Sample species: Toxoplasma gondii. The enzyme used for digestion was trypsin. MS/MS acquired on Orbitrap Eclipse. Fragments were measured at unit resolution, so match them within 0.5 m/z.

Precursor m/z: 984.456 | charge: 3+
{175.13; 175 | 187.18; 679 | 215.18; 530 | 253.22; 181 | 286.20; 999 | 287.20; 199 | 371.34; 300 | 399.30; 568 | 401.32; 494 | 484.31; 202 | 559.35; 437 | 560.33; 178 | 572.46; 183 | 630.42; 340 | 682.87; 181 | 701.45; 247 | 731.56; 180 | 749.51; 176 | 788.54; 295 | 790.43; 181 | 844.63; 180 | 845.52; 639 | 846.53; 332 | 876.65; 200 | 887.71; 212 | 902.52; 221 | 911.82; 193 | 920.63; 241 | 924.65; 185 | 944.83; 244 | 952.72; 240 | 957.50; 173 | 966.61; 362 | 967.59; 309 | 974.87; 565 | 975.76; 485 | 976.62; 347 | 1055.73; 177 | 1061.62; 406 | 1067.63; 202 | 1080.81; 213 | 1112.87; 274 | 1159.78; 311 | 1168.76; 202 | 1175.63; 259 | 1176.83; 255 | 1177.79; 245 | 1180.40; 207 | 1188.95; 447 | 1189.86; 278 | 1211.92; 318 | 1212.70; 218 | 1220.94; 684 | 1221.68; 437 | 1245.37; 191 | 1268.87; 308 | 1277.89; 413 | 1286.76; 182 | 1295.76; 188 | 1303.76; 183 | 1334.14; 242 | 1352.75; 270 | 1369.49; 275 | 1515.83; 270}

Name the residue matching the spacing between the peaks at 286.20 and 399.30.
The difference is 113.10, which corresponds to leucine or isoleucine (L/I), residue mass 113.08.

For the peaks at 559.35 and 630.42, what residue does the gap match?
The observed gap, 71.07, agrees with the residue mass of alanine (A), 71.04.

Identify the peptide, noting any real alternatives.
TLALLSENGTEKEM(ox)DQNSEGSAAGTPER (prob. 99%)

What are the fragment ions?
286.20 → b3+
1220.94 → y23++
187.18 → a2+
845.52 → y9+
399.30 → b4+
215.18 → b2+
401.32 → y3+
559.35 → y5+
1061.62 → y11+
630.42 → y6+
846.53 → y9+ iso1
371.34 → a4+
788.54 → y8+
1369.49 → y26++
1112.87 → y21++
1515.83 → b14-H2O+
1175.63 → y12+
701.45 → y7+
484.31 → y4-H2O+
911.82 → y17++
1303.76 → y13+
560.33 → y5+ iso1
1055.73 → y20++
175.13 → y1+
957.50 → y10-NH3+

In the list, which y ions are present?
y1, y3, y5, y6, y7, y8, y9, y11, y12, y13, y17, y20, y21, y23 and y26.

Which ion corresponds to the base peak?
It is b3+ at m/z 286.20: the first 3 residues (TLA), charge 1+.

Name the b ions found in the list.
b2, b3 and b4.